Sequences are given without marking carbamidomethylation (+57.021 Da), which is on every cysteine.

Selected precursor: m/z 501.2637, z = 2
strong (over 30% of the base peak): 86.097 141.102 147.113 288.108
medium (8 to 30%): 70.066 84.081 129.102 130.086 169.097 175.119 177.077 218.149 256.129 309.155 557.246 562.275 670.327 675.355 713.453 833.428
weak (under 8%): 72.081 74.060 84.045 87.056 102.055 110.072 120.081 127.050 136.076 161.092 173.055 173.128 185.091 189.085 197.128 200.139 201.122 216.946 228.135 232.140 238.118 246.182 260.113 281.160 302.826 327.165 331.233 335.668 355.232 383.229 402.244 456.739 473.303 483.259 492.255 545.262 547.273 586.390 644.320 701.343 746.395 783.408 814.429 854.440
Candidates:
1. (+26)-AASALCAGVR (prob. 0.85)
2. none of these (prob. 0.15)
Bonds covered: 6 of 9; Observed mass: 1000.513 Da
Marked peaks: 70.066 [a1]; 72.081 [immonium V]; 86.097 [immonium L/I]; 141.102 [a2]; 169.097 [b2]; 175.119 [y1]; 228.135 [a3]; 238.118 [b3-H2O]; 256.129 [b3]; 309.155 [b4-H2O]; 327.165 [b4]; 402.244 [y4]; 492.255 [prec-H2O 2+]; 562.275 [y5]; 675.355 [y6]; 746.395 [y7]; 833.428 [y8]

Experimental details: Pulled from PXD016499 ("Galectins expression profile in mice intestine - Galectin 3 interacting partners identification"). The sample originates from Mus musculus. Recorded for this sample: strain: C57BL/6; material: jejunum enterocytes. The peptides come from proteins digested with trypsin. Ion dissociation was performed by HCD.